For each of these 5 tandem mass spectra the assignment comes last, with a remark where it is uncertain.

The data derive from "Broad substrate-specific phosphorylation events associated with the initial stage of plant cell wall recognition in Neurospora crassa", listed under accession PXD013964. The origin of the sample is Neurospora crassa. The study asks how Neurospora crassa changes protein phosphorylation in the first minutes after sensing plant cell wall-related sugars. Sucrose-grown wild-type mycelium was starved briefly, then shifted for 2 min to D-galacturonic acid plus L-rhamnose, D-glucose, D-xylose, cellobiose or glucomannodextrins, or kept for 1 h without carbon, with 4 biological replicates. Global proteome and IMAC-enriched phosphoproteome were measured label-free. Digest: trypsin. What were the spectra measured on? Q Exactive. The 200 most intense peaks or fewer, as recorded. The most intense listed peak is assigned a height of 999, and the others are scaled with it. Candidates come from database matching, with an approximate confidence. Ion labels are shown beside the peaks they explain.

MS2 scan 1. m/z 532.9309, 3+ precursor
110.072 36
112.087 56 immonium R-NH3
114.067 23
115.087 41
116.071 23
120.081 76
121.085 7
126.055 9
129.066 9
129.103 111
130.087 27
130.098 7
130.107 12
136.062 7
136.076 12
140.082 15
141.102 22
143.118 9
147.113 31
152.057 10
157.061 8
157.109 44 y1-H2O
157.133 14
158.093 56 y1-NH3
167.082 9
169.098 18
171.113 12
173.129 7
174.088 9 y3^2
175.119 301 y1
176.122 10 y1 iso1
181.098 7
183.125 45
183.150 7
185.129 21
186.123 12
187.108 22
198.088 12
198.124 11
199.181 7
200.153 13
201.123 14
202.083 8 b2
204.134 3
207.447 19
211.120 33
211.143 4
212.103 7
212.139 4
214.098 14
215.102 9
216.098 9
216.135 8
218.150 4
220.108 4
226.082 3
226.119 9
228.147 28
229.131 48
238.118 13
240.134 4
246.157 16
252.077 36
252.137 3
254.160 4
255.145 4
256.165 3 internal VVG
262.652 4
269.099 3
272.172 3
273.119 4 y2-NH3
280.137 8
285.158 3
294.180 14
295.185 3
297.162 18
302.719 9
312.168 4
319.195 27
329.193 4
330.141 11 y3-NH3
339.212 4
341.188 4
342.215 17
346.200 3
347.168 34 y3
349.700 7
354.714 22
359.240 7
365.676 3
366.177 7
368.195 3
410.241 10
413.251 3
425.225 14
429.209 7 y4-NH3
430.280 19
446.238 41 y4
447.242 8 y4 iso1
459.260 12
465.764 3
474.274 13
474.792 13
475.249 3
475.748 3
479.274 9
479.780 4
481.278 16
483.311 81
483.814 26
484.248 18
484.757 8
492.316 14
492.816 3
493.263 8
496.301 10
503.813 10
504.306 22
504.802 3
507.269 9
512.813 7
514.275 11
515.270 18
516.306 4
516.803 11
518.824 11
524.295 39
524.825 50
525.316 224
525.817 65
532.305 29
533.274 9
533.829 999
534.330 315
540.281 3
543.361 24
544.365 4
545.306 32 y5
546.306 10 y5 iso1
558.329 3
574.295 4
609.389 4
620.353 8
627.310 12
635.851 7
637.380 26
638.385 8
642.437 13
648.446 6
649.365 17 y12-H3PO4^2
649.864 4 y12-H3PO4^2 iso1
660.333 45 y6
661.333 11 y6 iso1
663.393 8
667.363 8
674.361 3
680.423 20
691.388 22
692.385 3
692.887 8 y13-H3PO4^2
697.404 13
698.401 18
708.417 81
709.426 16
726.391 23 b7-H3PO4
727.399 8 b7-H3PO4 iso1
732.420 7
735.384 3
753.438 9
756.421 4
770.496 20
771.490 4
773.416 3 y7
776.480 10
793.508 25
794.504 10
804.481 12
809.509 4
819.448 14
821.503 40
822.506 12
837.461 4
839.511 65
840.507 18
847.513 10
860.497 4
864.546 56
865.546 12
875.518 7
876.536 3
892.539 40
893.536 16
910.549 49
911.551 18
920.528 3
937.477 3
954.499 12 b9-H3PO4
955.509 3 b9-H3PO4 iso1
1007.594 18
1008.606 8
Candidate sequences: {"NSSRLS[Phospho]VIDVVGDR": "90%", "NSS[Phospho]RLSVIDVVGDR": "10%"}
The fragments leave the site open.
Modified residues: phosphorylation on S6 | Mass error: +2.5 ppm | Residues whose order the peaks leave open: N1-S2, S3-V7, G12-D13

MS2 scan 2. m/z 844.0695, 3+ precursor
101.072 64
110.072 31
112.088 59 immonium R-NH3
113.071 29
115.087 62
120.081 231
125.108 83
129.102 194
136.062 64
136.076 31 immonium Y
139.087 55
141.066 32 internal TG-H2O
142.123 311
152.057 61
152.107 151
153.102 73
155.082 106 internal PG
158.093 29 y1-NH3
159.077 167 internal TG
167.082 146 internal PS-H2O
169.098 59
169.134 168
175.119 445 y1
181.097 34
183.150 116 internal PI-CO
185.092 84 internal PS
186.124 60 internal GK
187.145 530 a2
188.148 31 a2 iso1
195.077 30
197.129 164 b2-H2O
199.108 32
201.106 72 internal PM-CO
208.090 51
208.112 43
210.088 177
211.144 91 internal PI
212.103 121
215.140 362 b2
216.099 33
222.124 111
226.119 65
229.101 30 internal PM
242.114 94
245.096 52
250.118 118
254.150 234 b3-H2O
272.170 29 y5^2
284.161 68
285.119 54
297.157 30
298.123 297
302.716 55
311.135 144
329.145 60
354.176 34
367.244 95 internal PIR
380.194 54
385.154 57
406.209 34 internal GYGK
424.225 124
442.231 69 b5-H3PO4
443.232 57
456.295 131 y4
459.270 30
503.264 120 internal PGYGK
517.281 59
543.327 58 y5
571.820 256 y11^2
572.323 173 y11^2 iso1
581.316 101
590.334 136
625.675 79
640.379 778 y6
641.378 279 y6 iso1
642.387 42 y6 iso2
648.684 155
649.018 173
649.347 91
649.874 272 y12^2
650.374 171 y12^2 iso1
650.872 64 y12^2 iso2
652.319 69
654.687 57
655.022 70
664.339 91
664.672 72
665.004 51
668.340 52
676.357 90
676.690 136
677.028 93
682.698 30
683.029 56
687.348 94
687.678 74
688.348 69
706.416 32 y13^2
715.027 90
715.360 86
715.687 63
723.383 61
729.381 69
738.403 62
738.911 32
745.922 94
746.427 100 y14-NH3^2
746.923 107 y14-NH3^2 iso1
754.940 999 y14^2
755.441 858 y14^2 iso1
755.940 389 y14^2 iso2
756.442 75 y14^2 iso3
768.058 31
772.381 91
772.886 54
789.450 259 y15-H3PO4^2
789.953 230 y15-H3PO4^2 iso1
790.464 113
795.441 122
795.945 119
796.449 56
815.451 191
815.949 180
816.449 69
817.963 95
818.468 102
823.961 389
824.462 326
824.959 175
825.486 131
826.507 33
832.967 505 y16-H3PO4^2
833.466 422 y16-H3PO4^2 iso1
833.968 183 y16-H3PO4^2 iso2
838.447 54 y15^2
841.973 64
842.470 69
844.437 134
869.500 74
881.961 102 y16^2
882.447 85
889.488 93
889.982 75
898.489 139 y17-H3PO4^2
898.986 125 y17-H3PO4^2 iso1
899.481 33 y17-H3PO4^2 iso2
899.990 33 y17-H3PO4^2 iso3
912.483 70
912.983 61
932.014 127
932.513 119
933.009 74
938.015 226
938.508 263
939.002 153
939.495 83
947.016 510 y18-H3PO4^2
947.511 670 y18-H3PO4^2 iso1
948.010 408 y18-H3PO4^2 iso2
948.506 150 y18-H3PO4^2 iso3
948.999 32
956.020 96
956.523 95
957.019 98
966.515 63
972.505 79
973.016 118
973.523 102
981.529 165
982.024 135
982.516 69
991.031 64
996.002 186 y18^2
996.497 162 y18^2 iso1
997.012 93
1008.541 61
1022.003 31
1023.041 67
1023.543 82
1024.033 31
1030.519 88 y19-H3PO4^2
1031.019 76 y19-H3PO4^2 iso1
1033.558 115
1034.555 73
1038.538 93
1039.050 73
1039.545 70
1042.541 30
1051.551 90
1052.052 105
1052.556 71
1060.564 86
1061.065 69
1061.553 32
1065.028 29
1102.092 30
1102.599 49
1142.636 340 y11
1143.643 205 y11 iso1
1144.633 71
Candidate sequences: {"LTGTS[Phospho]PMSS[Phospho]PIRPGYGKPSPLAR": "95%"}
Modified residues: phosphorylation on S5 and phosphorylation on S9 | Mass error: +0.6 ppm | Residues whose order the peaks leave open: L1-T2, G3-S5, P6-M7, P13-K17, P20-A22

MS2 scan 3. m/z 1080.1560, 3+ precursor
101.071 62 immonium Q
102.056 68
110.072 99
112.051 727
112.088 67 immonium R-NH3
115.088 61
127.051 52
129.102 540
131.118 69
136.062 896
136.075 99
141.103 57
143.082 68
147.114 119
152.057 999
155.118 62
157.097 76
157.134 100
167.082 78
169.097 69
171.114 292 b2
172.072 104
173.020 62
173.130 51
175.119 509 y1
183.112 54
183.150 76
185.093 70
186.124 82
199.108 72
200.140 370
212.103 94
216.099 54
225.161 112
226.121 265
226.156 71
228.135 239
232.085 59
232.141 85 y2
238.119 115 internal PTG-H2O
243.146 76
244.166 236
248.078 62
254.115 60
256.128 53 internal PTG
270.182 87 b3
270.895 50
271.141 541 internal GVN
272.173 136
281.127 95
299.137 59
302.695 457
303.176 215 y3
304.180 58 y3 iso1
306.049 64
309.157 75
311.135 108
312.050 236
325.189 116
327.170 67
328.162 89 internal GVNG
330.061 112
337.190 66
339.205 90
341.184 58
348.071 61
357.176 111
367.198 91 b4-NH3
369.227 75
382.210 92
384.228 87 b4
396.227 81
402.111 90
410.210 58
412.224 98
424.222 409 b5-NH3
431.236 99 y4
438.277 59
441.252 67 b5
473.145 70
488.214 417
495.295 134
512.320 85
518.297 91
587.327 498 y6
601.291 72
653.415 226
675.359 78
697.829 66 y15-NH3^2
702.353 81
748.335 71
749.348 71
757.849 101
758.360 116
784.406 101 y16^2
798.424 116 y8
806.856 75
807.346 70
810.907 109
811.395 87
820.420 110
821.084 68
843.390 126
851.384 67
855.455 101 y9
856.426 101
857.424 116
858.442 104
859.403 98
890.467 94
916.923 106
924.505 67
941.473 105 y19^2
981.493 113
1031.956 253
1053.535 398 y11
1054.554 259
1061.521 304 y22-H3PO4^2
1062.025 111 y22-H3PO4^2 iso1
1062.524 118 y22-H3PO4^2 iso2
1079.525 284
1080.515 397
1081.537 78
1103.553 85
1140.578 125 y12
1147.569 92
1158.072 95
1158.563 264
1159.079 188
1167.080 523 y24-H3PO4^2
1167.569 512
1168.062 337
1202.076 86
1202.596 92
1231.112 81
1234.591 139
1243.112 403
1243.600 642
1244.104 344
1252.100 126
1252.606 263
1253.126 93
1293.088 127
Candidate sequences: {"LGVNGVTS[Phospho]PNGS[Phospho]NSNLRPSSSPTGPNGVQAGR": "60%", "LGVNGVTS[Phospho]PNGSNS[Phospho]NLRPSSSPTGPNGVQAGR": "15%", "LGVNGVT[Phospho]SPNGS[Phospho]NSNLRPSSSPTGPNGVQAGR": "10%"}
The fragments leave the site open.

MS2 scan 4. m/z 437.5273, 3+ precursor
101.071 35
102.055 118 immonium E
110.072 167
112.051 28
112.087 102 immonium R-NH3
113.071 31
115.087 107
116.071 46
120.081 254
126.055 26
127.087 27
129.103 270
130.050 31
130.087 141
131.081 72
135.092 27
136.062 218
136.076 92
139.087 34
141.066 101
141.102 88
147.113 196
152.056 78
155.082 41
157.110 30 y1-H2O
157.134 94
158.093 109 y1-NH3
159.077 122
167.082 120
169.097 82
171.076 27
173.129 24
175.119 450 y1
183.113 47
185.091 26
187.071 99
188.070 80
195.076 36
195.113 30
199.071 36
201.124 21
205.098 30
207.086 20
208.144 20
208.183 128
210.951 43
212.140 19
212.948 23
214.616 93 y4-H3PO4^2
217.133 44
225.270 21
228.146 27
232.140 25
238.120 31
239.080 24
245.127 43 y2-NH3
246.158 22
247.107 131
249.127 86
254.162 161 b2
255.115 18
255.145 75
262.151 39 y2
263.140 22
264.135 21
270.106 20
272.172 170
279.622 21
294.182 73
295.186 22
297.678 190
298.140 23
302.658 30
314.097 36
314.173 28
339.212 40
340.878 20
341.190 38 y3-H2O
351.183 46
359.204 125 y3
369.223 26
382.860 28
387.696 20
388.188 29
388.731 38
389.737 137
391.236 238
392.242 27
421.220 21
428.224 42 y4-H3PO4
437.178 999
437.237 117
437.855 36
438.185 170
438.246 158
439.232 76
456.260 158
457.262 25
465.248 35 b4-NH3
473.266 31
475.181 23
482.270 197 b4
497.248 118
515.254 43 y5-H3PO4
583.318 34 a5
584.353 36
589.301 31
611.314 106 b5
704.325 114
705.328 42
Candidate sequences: {"RPLDESSS[Phospho]PSR": "90%"}
Modified residues: phosphorylation on S8 | Mass error: -4.8 ppm | Residues whose order the peaks leave open: R1-P2, L3-D4, S6-S8

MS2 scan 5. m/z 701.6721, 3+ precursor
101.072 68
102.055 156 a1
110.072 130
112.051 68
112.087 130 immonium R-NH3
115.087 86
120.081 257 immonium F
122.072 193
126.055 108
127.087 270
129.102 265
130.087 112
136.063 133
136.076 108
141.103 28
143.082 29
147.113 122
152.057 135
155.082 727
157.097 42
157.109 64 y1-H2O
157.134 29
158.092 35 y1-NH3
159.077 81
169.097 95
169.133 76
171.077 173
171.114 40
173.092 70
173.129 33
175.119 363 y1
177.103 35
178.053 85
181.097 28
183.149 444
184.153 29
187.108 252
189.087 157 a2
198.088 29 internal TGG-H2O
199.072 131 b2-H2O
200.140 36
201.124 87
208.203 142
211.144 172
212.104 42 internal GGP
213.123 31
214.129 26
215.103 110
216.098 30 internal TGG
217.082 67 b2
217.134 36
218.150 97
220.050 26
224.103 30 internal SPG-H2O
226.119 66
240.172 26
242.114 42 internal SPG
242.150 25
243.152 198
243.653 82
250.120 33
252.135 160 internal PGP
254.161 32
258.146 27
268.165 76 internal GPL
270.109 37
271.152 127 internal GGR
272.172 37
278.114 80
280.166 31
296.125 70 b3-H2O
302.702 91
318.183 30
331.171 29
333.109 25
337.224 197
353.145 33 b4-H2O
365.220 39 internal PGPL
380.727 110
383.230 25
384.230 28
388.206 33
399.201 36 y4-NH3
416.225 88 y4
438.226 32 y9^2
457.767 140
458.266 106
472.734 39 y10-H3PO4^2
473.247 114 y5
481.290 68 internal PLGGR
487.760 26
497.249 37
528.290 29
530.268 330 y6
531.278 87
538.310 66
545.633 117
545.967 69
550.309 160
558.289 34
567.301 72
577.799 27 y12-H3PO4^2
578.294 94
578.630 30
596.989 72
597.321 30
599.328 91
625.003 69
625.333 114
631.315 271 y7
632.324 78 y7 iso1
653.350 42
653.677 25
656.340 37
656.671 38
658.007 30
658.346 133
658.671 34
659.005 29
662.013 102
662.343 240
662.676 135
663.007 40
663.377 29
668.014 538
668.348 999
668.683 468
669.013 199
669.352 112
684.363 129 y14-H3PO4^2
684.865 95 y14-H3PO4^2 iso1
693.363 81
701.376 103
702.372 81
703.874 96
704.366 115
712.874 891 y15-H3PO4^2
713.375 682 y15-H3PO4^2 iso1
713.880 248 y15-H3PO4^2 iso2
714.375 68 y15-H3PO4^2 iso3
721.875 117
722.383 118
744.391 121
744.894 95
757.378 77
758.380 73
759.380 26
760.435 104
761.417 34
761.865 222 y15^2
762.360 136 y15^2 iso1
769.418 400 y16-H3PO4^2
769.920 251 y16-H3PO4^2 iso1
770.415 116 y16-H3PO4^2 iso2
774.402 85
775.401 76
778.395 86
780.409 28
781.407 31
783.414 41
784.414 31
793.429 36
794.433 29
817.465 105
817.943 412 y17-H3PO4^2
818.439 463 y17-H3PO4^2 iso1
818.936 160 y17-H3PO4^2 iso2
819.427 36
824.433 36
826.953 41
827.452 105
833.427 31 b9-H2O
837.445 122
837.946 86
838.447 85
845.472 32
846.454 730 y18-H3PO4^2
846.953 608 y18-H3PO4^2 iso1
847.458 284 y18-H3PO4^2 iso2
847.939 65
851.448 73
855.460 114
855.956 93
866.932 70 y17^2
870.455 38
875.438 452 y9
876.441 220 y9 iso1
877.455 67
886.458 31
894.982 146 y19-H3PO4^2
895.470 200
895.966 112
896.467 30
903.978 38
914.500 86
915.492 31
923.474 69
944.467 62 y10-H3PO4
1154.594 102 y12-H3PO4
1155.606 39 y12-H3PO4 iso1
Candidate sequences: {"ESPGPLGGRPLS[Phospho]PFTGGPGSR": "99%"}
Modified residues: phosphorylation on S12 | Mass error: -0.1 ppm | Residues whose order the peaks leave open: E1-S2, P3-G4, P5-L6, G7-S12, P13-F14, P18-S20